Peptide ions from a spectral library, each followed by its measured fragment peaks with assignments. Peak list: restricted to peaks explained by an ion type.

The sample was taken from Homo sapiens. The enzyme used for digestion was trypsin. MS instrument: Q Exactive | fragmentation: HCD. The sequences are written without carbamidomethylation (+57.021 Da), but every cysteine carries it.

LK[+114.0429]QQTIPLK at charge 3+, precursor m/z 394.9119
101.072 201 imm(Q)
129.103 719 y1-H2O
130.087 370 y1-NH3
147.113 692 y1
179.129 139 y3++
242.187 125 y2-H2O
242.648 55 b3++
260.198 267 y2
348.196 80 b5-H2O++
356.229 120 b2
357.250 999 y3
470.335 93 y4
484.288 80 b3
571.381 52 y5
713.394 42 b5
Confidence in the match: 99%

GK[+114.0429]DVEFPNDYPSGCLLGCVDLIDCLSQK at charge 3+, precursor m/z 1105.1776
101.072 168 imm(Q)
120.081 454 imm(F)
129.103 398 y1-H2O
130.087 231 y1-NH3
133.044 268 imm(C(cam))
136.076 430 imm(Y)
143.118 127 internal-LG-CO
147.113 300 y1
167.082 135 internal-PS-H2O
171.113 136 internal-LG
185.093 148 internal-PS
187.108 143 internal-DV-CO
199.181 149 internal-LL-CO
201.124 189 internal-LS
212.103 345 internal-PN
215.103 121 internal-DV
216.098 146 internal-SQ
218.060 328 internal-GC
224.104 121 internal-PSG-H2O
227.176 143 internal-LL
229.119 136 internal-VE
230.078 108 internal-ND
242.114 139 internal-PSG
246.127 170 internal-CL-CO
257.161 145 y2-H2O
258.145 250 y2-NH3
274.122 136 internal-CL
275.172 163 y2
276.065 130 internal-DC
300.167 113 b2
327.131 931 internal-PND
331.144 257 internal-GCL
344.147 149 internal-DVE
362.205 761 y3
375.133 97 internal-CVD
389.150 171 internal-IDC
397.182 202 b3-H2O
402.146 285 internal-PSGC
415.196 214 b3
474.202 194 internal-FPND
475.290 236 y4
490.194 410 internal-PNDY
514.266 195 b4
515.229 251 internal-PSGCL
625.297 159 b5-H2O
628.316 273 internal-PSGCLL
635.322 600 y5
643.306 424 b5
750.348 999 y6
762.379 102 a6
772.364 171 b6-H2O
790.375 799 b6
863.432 574 y7
976.519 340 y8
1017.991 312 y18++
1091.544 767 y9
1116.501 102 b9
1117.501 134 b9 13C
1190.614 415 y10
1279.567 287 b10
1350.637 240 y11
1407.664 727 y12
1520.755 194 y13
1521.755 205 y13 13C
Confidence in the match: 99%

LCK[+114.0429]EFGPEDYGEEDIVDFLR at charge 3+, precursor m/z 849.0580
102.056 59 imm(E)
120.081 999 imm(F)
136.076 504 imm(Y)
175.119 170 y1
246.127 39 a2
274.122 115 b2
284.124 63 internal-GPE
288.204 66 y2
342.130 147 internal-PED
399.152 83 internal-GPED
435.273 257 y3
516.263 59 b3
519.258 52 internal-K[+114.0429]EF
550.301 219 y4
649.369 309 y5
762.454 174 y6
792.374 54 b5
877.480 178 y7
1006.524 115 y8
1135.563 42 y9
1136.569 43 y9 13C
1192.588 148 y10
Confidence in the match: 99%

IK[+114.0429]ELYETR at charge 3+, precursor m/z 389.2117
102.056 151 imm(E)
112.087 15 imm(R-NH3)
136.076 999 imm(Y)
158.093 105 y1-NH3
175.119 239 y1
194.103 45 y3-H2O++
215.139 39 internal-EL-CO
225.124 17 internal-EL-H2O
243.134 18 internal-EL
259.141 65 y2-NH3
265.118 36 internal-YE-CO
276.167 588 y2
284.640 27 y4++
293.113 39 internal-YE
339.203 64 b2-NH3
354.178 35 internal-K[+114.0429]E-H2O
356.230 53 b2
372.189 37 internal-K[+114.0429]E
387.200 169 y3-H2O
405.210 432 y3
457.279 29 a3
467.263 34 b3-H2O
485.273 166 b3
550.265 35 y4-H2O
568.275 242 y4
570.363 17 a4
580.349 15 b4-H2O
598.358 65 b4
681.360 45 y5
810.401 50 y6
Confidence in the match: 99%

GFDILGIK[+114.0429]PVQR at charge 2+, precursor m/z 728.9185
101.072 85 imm(Q)
120.081 174 imm(F)
143.118 68 internal-LG-CO
158.093 20 y1-NH3
169.134 38 internal-PV-CO
171.113 46 internal-LG
175.119 220 y1
177.103 229 a2
197.129 45 internal-PV
199.181 60 internal-IL-CO
200.140 32 internal-VQ-CO
201.124 215 internal-DI-CO
205.098 290 b2
227.176 43 internal-IL
228.135 30 internal-VQ
229.119 74 internal-DI
263.103 58 internal-FD
284.197 28 internal-ILG
286.155 21 y2-NH3
303.178 39 y2
320.125 999 b3
325.187 20 internal-PVQ
342.202 23 internal-DIL
399.225 50 internal-DILG
405.214 214 a4
413.252 50 internal-GIK[+114.0429]
427.765 35 y6++
433.209 261 b4
439.267 33 internal-K[+114.0429]PV
456.274 32 y7++
482.274 79 y4-NH3
499.300 538 y4
512.817 49 y8++
518.300 52 a5
526.337 39 internal-LGIK[+114.0429]
546.294 20 b5
575.321 31 a6
585.303 20 b6-H2O
603.316 31 b6
724.412 34 y5-NH3
741.439 350 y5
854.524 139 y6
894.522 29 y7-NH3
911.545 975 y7
1024.630 411 y8
1137.715 25 y9
1252.747 21 y10
Confidence in the match: 99%